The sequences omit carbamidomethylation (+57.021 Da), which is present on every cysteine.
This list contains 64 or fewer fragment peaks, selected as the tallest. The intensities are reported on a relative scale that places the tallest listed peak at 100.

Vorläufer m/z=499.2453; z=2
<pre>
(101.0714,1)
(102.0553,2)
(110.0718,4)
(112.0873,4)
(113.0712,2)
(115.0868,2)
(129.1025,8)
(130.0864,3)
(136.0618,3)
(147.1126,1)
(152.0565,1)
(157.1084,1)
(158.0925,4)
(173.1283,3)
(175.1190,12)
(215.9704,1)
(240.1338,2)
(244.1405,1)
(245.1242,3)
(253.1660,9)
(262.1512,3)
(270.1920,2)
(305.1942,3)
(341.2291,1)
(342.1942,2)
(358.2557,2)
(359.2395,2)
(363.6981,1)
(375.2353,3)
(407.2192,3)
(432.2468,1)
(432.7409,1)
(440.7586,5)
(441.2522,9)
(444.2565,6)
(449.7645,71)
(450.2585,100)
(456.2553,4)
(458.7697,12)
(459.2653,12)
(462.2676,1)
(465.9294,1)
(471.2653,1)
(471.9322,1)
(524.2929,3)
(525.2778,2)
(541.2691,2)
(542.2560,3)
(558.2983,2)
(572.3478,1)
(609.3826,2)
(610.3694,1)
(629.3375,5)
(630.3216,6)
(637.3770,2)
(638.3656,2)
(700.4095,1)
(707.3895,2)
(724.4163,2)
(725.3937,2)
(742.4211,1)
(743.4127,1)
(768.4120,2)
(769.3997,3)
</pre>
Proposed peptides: no peptide assigned
Measured neutral mass: 996.476 Da

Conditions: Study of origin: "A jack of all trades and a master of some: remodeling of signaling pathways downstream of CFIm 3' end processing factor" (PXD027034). The analysed material came from Homo sapiens. Run on Q Exactive HF.